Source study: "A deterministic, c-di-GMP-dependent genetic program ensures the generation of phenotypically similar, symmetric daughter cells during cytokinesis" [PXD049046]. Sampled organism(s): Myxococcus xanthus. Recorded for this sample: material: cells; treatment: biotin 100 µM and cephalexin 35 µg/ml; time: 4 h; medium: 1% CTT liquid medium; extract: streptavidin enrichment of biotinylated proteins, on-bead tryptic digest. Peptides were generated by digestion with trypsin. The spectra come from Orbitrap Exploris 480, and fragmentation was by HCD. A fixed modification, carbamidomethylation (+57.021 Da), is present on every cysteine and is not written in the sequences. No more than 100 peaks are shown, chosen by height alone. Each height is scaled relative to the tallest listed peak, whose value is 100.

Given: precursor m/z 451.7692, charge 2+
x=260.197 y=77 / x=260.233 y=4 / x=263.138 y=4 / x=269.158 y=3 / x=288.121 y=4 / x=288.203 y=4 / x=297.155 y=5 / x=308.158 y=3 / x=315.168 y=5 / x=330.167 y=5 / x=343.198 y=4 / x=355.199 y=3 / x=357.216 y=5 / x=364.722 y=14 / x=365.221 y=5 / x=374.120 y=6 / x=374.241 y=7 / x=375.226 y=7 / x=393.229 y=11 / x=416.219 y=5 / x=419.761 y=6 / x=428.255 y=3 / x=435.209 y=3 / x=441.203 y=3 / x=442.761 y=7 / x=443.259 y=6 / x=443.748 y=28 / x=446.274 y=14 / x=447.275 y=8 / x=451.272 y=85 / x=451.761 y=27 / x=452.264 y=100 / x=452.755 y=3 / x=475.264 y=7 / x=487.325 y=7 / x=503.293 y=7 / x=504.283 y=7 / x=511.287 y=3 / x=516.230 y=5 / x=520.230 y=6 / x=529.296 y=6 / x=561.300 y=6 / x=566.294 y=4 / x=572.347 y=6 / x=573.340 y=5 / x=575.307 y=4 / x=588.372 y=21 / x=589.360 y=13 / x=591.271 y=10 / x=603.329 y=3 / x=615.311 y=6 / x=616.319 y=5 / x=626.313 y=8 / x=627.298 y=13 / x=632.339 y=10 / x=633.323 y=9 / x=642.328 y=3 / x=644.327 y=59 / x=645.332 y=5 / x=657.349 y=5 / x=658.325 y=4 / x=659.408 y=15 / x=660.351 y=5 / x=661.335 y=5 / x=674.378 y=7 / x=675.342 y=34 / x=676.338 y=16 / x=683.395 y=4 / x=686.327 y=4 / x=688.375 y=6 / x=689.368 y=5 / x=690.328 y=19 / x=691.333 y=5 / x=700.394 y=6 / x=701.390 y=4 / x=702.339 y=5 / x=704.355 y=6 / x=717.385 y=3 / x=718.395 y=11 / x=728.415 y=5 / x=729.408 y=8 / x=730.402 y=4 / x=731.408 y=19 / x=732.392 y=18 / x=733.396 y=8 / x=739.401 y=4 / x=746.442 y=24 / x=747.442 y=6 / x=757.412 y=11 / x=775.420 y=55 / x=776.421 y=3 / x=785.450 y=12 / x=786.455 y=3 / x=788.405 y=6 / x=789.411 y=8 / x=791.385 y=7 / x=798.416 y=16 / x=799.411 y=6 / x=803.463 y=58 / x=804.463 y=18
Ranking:
  VGSATLQVK (99%)
Elemental formula: C39H71N11O13 | Monoisotopic mass: 901.5233 Da | Error: +0.6 ppm | Explained intensity: 22% | Bonds covered: 6 of 8 | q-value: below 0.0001 | Neutral mass: 901.524 Da | Residues the ladder does not order: Q7-K9
Peaks accounted for: 297.16 [b4-H2O] | 315.17 [b4] | 343.20 [int. TLQ] | 357.22 [y3-NH3] | 364.72 [y7-H2O++] | 365.22 [y7-H2O++ iso1] | 374.24 [y3] | 393.23 [y8-H2O++] | 416.22 [b5] | 442.76 [precursor-H2O++] | 443.26 [precursor-H2O++ iso1] | 487.33 [y4] | 511.29 [b6-H2O] | 529.30 [b6] | 588.37 [y5] | 659.41 [y6] | 729.41 [y7-NH3] | 739.40 [b8-NH3] | 746.44 [y7] | 747.44 [y7 iso1] | 785.45 [y8-H2O] | 786.46 [y8-H2O iso1] | 803.46 [y8] | 804.46 [y8 iso1]
Likely co-fragmented peptide: KGETLDLK, 2+, precursor 452.26. Ions: 260.20 [y2] | 375.23 [y3] | 589.36 [y5] | 644.33 [b6] | 718.40 [y6] | 757.41 [b7] | 775.42 [y7]